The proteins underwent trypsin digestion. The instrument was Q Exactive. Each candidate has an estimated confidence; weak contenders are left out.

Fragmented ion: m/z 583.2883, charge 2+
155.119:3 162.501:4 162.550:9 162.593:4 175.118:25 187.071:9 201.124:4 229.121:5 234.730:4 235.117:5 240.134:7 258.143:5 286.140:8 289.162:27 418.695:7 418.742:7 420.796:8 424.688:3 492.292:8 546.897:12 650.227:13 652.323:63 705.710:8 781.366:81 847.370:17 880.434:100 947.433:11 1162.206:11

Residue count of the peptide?
It has 10 residues.

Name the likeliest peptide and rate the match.
EGVVEC[+57.0215]AFVR 99%

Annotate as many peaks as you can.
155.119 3 unknown
162.501 4 unknown
162.550 9 unknown
162.593 4 unknown
175.118 25 y(1)
187.071 9 b(2)
201.124 4 unknown
229.121 5 unknown
234.730 4 unknown
235.117 5 unknown
240.134 7 unknown
258.143 5 a(3)
286.140 8 b(3)
289.162 27 unknown
418.695 7 unknown
418.742 7 unknown
420.796 8 unknown
424.688 3 unknown
492.292 8 y(4)
546.897 12 unknown
650.227 13 unknown
652.323 63 y(5)
705.710 8 unknown
781.366 81 y(6)
847.370 17 unknown
880.434 100 y(7)
947.433 11 unknown
1162.206 11 unknown